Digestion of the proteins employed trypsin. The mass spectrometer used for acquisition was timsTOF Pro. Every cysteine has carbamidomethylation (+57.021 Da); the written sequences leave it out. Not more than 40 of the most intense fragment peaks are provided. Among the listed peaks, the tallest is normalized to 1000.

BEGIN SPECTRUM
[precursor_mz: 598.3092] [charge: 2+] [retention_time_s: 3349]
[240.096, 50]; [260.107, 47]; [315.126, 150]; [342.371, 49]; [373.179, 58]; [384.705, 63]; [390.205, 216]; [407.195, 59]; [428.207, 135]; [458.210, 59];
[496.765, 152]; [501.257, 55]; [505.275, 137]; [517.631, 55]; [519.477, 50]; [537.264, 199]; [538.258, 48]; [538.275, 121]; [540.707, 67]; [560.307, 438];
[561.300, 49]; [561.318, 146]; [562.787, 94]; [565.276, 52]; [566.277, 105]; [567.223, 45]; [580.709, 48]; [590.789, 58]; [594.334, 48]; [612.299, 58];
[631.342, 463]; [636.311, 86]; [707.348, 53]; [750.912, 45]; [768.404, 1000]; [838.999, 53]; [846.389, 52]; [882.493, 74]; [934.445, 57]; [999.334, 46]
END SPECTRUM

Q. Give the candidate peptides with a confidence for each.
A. ADQLHAAVGASR
ID confidence: 99%

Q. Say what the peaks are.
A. 390.205 [y4+], 560.307 [y6+], 631.342 [y7+], 768.404 [y8+], 384.705 [y8++], 505.275 [y10++], 562.787 [y11++], 315.126 [b3+], 428.207 [b4+], 636.311 [b6+], 707.348 [b7+], 373.179 [y4-NH3+], 496.765 [y10-NH3++], 846.389 [b9-NH3+]